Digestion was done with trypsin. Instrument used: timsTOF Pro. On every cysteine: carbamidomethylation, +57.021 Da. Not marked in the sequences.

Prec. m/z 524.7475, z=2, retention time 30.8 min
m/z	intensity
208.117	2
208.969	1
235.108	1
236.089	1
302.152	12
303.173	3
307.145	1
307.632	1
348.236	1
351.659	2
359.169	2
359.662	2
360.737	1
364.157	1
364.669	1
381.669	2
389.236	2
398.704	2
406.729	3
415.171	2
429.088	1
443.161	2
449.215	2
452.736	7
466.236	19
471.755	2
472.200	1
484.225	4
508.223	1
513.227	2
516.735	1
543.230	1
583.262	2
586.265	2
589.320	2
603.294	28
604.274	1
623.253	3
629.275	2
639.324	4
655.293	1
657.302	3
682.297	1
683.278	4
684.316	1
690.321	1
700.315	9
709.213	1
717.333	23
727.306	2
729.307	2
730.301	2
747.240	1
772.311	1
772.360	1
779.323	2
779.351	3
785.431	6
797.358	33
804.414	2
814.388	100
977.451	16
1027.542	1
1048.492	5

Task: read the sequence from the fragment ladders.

The neutral mass is 1047.480 Da for the 2+ precursor at m/z 524.7475.

y ladder, read from the C-terminal end, beginning with water plus a proton (19.018):
y2 303.173: +284.155 = tentatively Q + R, order unknown
y3 466.236: +163.063 = Y
y4 603.294: +137.058 = H
y5 717.333: +114.039 = N
y6 814.388: +97.055 = P
y7 977.451: +163.063 = Y
Step from the last y ion to MH+: 71.04 = A

From a start of one proton (1.007), the b ions read from the N-terminal end:
b2 235.108: +234.101 = tentatively A + Y, or F + S, or H + P, order unknown
b(n) 583.262: +348.154 = an unresolved gap
Final b -> MH+ less water: 447.22 = an unresolved gap

Reading, N- to C-terminus: AYPNHY<284.155> (unresolved stretches are given as masses).

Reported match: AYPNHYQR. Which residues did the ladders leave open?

284.155 = QR (calculated 284.160)
The whole peptide comes to 1047.489 Da, against 1047.480 measured.

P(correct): 0.99
Fragment annotation: 235.11 b2+, 302.15 y4++, 303.17 y2+, 359.17 y5++, 415.17 internal-NHY, 449.22 y3-NH3+, 466.24 y3+, 543.23 internal-NHYQ, 583.26 b5+, 586.27 y4-NH3+, 603.29 y4+, 700.32 y5-NH3+, 717.33 y5+, 729.31 b6-NH3+, 797.36 y6-NH3+, 814.39 y6+, 977.45 y7+, 1048.49 parent+